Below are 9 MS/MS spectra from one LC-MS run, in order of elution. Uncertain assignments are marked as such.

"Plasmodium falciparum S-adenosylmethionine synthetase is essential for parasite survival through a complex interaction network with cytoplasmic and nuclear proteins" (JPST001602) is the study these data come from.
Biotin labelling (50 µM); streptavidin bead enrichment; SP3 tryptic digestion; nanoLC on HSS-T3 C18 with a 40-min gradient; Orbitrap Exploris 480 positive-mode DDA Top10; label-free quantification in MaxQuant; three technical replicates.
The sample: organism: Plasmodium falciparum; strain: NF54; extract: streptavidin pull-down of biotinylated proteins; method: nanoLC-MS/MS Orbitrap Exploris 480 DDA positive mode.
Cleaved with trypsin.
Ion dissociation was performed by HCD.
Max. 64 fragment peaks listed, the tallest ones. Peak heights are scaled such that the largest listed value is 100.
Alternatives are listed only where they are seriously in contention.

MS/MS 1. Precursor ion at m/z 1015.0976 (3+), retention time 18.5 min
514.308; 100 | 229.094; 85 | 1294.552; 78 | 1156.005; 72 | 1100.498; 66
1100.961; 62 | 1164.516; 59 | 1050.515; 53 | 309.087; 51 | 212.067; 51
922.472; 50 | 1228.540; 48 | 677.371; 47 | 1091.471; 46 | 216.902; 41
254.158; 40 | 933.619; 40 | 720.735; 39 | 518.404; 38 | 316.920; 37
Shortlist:
1) NNNNMEQGNQEYENENAQMNYPNKR, fairly high
Peak identities:
514.308; 100 = y4 | 229.094; 85 = b2 | 1294.552; 78 = none | 1156.005; 72 = none | 1100.498; 66 = none
1100.961; 62 = none | 1164.516; 59 = none | 1050.515; 53 = y8 | 309.087; 51 = none | 212.067; 51 = b2-NH3
922.472; 50 = y7 | 1228.540; 48 = y20++ | 677.371; 47 = y5 | 1091.471; 46 = y18-NH3++ | 216.902; 41 = none
254.158; 40 = none | 933.619; 40 = none | 720.735; 39 = none | 518.404; 38 = none | 316.920; 37 = none

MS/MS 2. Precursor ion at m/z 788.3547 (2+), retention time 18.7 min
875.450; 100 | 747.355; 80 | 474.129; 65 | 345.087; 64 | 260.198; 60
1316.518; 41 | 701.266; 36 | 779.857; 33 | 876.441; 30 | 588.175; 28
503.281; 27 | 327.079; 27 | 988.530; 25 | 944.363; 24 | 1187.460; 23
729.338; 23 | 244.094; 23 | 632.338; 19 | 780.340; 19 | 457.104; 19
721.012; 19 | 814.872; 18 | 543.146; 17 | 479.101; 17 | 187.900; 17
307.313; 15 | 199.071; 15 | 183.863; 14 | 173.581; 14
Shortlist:
1) C(cam)SN(-nh3)ENIKDENEIK, medium
Peak identities:
875.450; 100 = y7 | 747.355; 80 = y6 | 474.129; 65 = b4 | 345.087; 64 = b3 | 260.198; 60 = y2
1316.518; 41 = b11 | 701.266; 36 = b6 | 779.857; 33 = none | 876.441; 30 = none | 588.175; 28 = b5
503.281; 27 = y4 | 327.079; 27 = b3-H2O | 988.530; 25 = y8 | 944.363; 24 = b8 | 1187.460; 23 = b10
729.338; 23 = y6-H2O | 244.094; 23 = internal EN | 632.338; 19 = none | 780.340; 19 = none | 457.104; 19 = b4-NH3
721.012; 19 = none | 814.872; 18 = none | 543.146; 17 = none | 479.101; 17 = none | 187.900; 17 = none
307.313; 15 = none | 199.071; 15 = none | 183.863; 14 = none | 173.581; 14 = none

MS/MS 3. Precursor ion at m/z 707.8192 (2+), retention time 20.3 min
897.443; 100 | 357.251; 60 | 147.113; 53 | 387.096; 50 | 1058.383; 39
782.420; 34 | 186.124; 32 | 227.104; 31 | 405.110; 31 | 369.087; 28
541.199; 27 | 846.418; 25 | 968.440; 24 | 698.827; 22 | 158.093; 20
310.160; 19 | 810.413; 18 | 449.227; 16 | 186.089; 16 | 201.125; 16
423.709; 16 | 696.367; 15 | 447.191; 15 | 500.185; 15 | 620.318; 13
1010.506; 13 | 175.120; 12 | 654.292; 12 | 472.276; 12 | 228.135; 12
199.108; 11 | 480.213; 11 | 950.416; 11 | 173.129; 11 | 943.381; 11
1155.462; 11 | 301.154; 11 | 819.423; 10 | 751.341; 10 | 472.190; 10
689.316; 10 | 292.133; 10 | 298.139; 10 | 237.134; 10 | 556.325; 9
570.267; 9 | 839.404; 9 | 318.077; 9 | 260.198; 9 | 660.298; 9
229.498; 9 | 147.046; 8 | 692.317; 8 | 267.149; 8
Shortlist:
1) C(pyrocam)SSSISNSHDPIK, medium
Peak identities:
897.443; 100 = y8 | 357.251; 60 = y3 | 147.113; 53 = y1 | 387.096; 50 = b4-H2O | 1058.383; 39 = b10
782.420; 34 = none | 186.124; 32 = none | 227.104; 31 = none | 405.110; 31 = b4 | 369.087; 28 = none
541.199; 27 = none | 846.418; 25 = none | 968.440; 24 = none | 698.827; 22 = none | 158.093; 20 = none
310.160; 19 = none | 810.413; 18 = y7 | 449.227; 16 = y8++ | 186.089; 16 = none | 201.125; 16 = internal SI
423.709; 16 = none | 696.367; 15 = y6 | 447.191; 15 = none | 500.185; 15 = b5-H2O | 620.318; 13 = none
1010.506; 13 = none | 175.120; 12 = none | 654.292; 12 = none | 472.276; 12 = y4 | 228.135; 12 = none
199.108; 11 = none | 480.213; 11 = none | 950.416; 11 = none | 173.129; 11 = internal SI-CO | 943.381; 11 = none
1155.462; 11 = none | 301.154; 11 = none | 819.423; 10 = none | 751.341; 10 = none | 472.190; 10 = b9++
689.316; 10 = none | 292.133; 10 = none | 298.139; 10 = none | 237.134; 10 = none | 556.325; 9 = none
570.267; 9 = none | 839.404; 9 = none | 318.077; 9 = b3 | 260.198; 9 = y2 | 660.298; 9 = none
229.498; 9 = none | 147.046; 8 = none | 692.317; 8 = none | 267.149; 8 = none

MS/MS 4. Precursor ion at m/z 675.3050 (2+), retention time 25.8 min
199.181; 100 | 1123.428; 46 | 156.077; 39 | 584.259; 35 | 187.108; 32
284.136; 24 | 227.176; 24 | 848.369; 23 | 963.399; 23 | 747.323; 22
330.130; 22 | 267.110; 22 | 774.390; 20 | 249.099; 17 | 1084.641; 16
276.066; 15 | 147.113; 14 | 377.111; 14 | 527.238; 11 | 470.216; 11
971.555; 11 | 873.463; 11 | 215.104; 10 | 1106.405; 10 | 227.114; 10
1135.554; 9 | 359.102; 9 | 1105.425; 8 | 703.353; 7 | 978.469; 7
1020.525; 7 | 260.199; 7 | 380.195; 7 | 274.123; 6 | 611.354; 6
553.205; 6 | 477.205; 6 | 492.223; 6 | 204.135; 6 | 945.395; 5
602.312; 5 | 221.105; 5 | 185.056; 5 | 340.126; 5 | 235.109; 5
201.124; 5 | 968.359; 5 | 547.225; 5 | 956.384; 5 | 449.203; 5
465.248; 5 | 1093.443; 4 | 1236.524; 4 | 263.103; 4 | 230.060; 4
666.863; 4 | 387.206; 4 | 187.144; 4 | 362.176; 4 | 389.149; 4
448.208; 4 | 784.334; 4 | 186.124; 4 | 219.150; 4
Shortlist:
1) IIC(cam)DTYGGWGAH, high
Peak identities:
199.181; 100 = a2 | 1123.428; 46 = y10 | 156.077; 39 = y1 | 584.259; 35 = y6 | 187.108; 32 = none
284.136; 24 = y3 | 227.176; 24 = b2 | 848.369; 23 = y8 | 963.399; 23 = y9 | 747.323; 22 = y7
330.130; 22 = none | 267.110; 22 = none | 774.390; 20 = none | 249.099; 17 = none | 1084.641; 16 = none
276.066; 15 = internal C(cam)D | 147.113; 14 = none | 377.111; 14 = internal C(cam)DT | 527.238; 11 = y5 | 470.216; 11 = y4
971.555; 11 = none | 873.463; 11 = none | 215.104; 10 = none | 1106.405; 10 = none | 227.114; 10 = y2
1135.554; 9 = none | 359.102; 9 = internal C(cam)DT-H2O | 1105.425; 8 = y10-H2O | 703.353; 7 = none | 978.469; 7 = none
1020.525; 7 = none | 260.199; 7 = none | 380.195; 7 = none | 274.123; 6 = internal IC(cam) | 611.354; 6 = none
553.205; 6 = none | 477.205; 6 = none | 492.223; 6 = none | 204.135; 6 = none | 945.395; 5 = y9-H2O
602.312; 5 = none | 221.105; 5 = none | 185.056; 5 = none | 340.126; 5 = none | 235.109; 5 = none
201.124; 5 = none | 968.359; 5 = none | 547.225; 5 = none | 956.384; 5 = none | 449.203; 5 = none
465.248; 5 = none | 1093.443; 4 = none | 1236.524; 4 = y11 | 263.103; 4 = none | 230.060; 4 = none
666.863; 4 = none | 387.206; 4 = b3 | 187.144; 4 = none | 362.176; 4 = none | 389.149; 4 = internal IC(cam)D
448.208; 4 = none | 784.334; 4 = none | 186.124; 4 = none | 219.150; 4 = none

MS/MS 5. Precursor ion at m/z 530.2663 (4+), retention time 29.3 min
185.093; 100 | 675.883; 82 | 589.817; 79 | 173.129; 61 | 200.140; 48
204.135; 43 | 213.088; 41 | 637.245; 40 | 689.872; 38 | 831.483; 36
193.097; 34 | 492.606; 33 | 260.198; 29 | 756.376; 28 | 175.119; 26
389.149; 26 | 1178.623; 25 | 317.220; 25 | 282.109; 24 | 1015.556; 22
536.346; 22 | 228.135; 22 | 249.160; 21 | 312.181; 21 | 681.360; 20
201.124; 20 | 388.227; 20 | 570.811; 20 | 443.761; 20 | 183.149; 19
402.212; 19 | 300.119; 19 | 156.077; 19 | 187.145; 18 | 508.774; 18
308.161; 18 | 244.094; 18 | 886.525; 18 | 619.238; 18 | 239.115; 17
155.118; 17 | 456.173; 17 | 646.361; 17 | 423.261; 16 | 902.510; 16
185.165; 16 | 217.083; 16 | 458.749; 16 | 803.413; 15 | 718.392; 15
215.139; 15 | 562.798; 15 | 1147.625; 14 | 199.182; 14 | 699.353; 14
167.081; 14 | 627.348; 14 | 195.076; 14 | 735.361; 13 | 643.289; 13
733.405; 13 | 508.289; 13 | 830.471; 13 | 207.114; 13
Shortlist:
1) ETENYMPLTHHYATLLGK, fairly high
Peak identities:
185.093; 100 = none | 675.883; 82 = y12++ | 589.817; 79 = none | 173.129; 61 = none | 200.140; 48 = none
204.135; 43 = y2 | 213.088; 41 = b2-H2O | 637.245; 40 = b5 | 689.872; 38 = none | 831.483; 36 = none
193.097; 34 = none | 492.606; 33 = none | 260.198; 29 = none | 756.376; 28 = none | 175.119; 26 = none
389.149; 26 = none | 1178.623; 25 = none | 317.220; 25 = y3 | 282.109; 24 = none | 1015.556; 22 = none
536.346; 22 = none | 228.135; 22 = none | 249.160; 21 = none | 312.181; 21 = none | 681.360; 20 = none
201.124; 20 = none | 388.227; 20 = none | 570.811; 20 = y10++ | 443.761; 20 = none | 183.149; 19 = none
402.212; 19 = none | 300.119; 19 = none | 156.077; 19 = none | 187.145; 18 = none | 508.774; 18 = none
308.161; 18 = none | 244.094; 18 = none | 886.525; 18 = none | 619.238; 18 = b5-H2O | 239.115; 17 = none
155.118; 17 = none | 456.173; 17 = b4-H2O | 646.361; 17 = none | 423.261; 16 = none | 902.510; 16 = y8
185.165; 16 = none | 217.083; 16 = none | 458.749; 16 = none | 803.413; 15 = none | 718.392; 15 = none
215.139; 15 = none | 562.798; 15 = none | 1147.625; 14 = none | 199.182; 14 = none | 699.353; 14 = none
167.081; 14 = none | 627.348; 14 = y11++ | 195.076; 14 = none | 735.361; 13 = none | 643.289; 13 = none
733.405; 13 = none | 508.289; 13 = none | 830.471; 13 = none | 207.114; 13 = none

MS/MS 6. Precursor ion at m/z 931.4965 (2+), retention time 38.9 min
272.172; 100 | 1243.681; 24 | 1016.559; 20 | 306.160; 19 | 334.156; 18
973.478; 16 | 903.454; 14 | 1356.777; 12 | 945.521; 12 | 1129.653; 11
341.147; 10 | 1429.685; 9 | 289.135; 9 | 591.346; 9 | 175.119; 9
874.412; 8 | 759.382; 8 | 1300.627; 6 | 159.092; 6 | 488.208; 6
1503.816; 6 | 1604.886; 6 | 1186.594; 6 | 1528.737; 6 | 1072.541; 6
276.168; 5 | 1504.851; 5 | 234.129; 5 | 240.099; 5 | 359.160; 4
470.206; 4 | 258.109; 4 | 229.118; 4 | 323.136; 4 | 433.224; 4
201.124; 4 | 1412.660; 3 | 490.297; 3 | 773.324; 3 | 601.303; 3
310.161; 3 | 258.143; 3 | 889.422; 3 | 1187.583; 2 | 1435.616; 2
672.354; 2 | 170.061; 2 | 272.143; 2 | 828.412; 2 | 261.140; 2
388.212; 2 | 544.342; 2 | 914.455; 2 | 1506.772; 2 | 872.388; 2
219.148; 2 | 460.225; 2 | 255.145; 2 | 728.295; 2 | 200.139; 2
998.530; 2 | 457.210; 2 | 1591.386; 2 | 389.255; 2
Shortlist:
1) EQTFLNLAK(bio)TTITR, fairly high
Peak identities:
272.172; 100 = none | 1243.681; 24 = y9 | 1016.559; 20 = y7 | 306.160; 19 = none | 334.156; 18 = none
973.478; 16 = none | 903.454; 14 = none | 1356.777; 12 = y10 | 945.521; 12 = y6 | 1129.653; 11 = y8
341.147; 10 = b3-H2O | 1429.685; 9 = none | 289.135; 9 = none | 591.346; 9 = y5 | 175.119; 9 = y1
874.412; 8 = none | 759.382; 8 = none | 1300.627; 6 = none | 159.092; 6 = none | 488.208; 6 = b4-H2O
1503.816; 6 = y11 | 1604.886; 6 = y12 | 1186.594; 6 = none | 1528.737; 6 = none | 1072.541; 6 = none
276.168; 5 = y2 | 1504.851; 5 = none | 234.129; 5 = none | 240.099; 5 = b2-H2O | 359.160; 4 = b3
470.206; 4 = none | 258.109; 4 = b2 | 229.118; 4 = none | 323.136; 4 = none | 433.224; 4 = none
201.124; 4 = none | 1412.660; 3 = none | 490.297; 3 = y4 | 773.324; 3 = none | 601.303; 3 = b5-H2O
310.161; 3 = none | 258.143; 3 = none | 889.422; 3 = none | 1187.583; 2 = none | 1435.616; 2 = none
672.354; 2 = none | 170.061; 2 = none | 272.143; 2 = none | 828.412; 2 = b7-H2O | 261.140; 2 = none
388.212; 2 = none | 544.342; 2 = none | 914.455; 2 = none | 1506.772; 2 = none | 872.388; 2 = none
219.148; 2 = none | 460.225; 2 = none | 255.145; 2 = none | 728.295; 2 = none | 200.139; 2 = none
998.530; 2 = y7-H2O | 457.210; 2 = none | 1591.386; 2 = none | 389.255; 2 = y3

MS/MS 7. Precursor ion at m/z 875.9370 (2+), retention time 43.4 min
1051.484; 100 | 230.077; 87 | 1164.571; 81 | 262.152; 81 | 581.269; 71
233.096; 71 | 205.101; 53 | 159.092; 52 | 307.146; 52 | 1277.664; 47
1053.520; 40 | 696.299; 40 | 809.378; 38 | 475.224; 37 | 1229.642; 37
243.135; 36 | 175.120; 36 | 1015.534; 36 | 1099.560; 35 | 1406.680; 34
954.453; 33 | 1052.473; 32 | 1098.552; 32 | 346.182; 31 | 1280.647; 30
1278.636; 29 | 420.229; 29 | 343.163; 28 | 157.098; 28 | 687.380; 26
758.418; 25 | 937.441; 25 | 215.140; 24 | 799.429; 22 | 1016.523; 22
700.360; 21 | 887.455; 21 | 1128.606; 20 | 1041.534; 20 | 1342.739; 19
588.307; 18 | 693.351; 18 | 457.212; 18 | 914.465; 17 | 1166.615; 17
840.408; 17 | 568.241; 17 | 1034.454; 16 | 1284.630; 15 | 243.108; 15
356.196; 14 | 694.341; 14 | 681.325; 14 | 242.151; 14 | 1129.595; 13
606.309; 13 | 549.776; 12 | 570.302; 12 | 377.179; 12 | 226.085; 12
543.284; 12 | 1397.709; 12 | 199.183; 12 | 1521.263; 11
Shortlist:
1) NN(deam)LQNLVNFSWIC(cam)K, medium
2) N(deam)NLQNLVNFSWIC(cam)K, very low
Peak identities, taking the likeliest candidate:
1051.484; 100 = none | 230.077; 87 = b2 | 1164.571; 81 = none | 262.152; 81 = none | 581.269; 71 = none
233.096; 71 = none | 205.101; 53 = none | 159.092; 52 = immonium W | 307.146; 52 = y2 | 1277.664; 47 = none
1053.520; 40 = y8 | 696.299; 40 = none | 809.378; 38 = none | 475.224; 37 = none | 1229.642; 37 = none
243.135; 36 = none | 175.120; 36 = none | 1015.534; 36 = none | 1099.560; 35 = none | 1406.680; 34 = none
954.453; 33 = y7 | 1052.473; 32 = none | 1098.552; 32 = none | 346.182; 31 = none | 1280.647; 30 = y10
1278.636; 29 = none | 420.229; 29 = y3 | 343.163; 28 = b3 | 157.098; 28 = none | 687.380; 26 = none
758.418; 25 = none | 937.441; 25 = y7-NH3 | 215.140; 24 = none | 799.429; 22 = none | 1016.523; 22 = none
700.360; 21 = none | 887.455; 21 = none | 1128.606; 20 = none | 1041.534; 20 = none | 1342.739; 19 = none
588.307; 18 = none | 693.351; 18 = y5 | 457.212; 18 = none | 914.465; 17 = none | 1166.615; 17 = y9
840.408; 17 = y6 | 568.241; 17 = b5-NH3 | 1034.454; 16 = none | 1284.630; 15 = none | 243.108; 15 = none
356.196; 14 = internal LQN | 694.341; 14 = none | 681.325; 14 = b6-NH3 | 242.151; 14 = none | 1129.595; 13 = none
606.309; 13 = y4 | 549.776; 12 = none | 570.302; 12 = none | 377.179; 12 = none | 226.085; 12 = none
543.284; 12 = none | 1397.709; 12 = none | 199.183; 12 = none | 1521.263; 11 = none

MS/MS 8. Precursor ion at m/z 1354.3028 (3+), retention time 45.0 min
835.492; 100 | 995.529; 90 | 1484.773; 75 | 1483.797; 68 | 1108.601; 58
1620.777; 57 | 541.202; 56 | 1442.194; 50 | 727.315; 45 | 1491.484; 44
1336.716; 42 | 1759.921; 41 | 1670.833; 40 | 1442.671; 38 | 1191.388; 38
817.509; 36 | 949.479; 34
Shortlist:
1) ENNNSYVNQDGN(deam)NTEQHQVDYIFDILC(cam)PTYITLK, very low
2) ENNNSYVNQDGNN(deam)TEQHQVDYIFDILC(cam)PTYITLK, very low
3) ENNNSYVNQDGNNTEQHQVDYIFDILC(cam)PTYITLK with an M+1 precursor, very low
Peak identities, taking the likeliest candidate:
835.492; 100 = y7 | 995.529; 90 = y8 | 1484.773; 75 = none | 1483.797; 68 = y12 | 1108.601; 58 = y9
1620.777; 57 = y27++ | 541.202; 56 = b5-H2O | 1442.194; 50 = y24++ | 727.315; 45 = none | 1491.484; 44 = none
1336.716; 42 = y11 | 1759.921; 41 = y14 | 1670.833; 40 = none | 1442.671; 38 = none | 1191.388; 38 = none
817.509; 36 = none | 949.479; 34 = none

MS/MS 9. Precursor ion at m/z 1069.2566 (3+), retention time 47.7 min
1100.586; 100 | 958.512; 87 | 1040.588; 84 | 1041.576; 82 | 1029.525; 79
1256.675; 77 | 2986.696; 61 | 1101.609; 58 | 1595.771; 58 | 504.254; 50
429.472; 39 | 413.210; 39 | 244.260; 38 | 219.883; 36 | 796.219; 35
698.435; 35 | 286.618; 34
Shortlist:
1) LPIFQVNIDPTVDVLGNLGVAAGGQVINNTR with an M+1 precursor, low
Peak identities:
1100.586; 100 = y11 | 958.512; 87 = y9 | 1040.588; 84 = b9 | 1041.576; 82 = none | 1029.525; 79 = none
1256.675; 77 = y13 | 2986.696; 61 = none | 1101.609; 58 = none | 1595.771; 58 = none | 504.254; 50 = y4
429.472; 39 = none | 413.210; 39 = none | 244.260; 38 = none | 219.883; 36 = none | 796.219; 35 = none
698.435; 35 = b6 | 286.618; 34 = none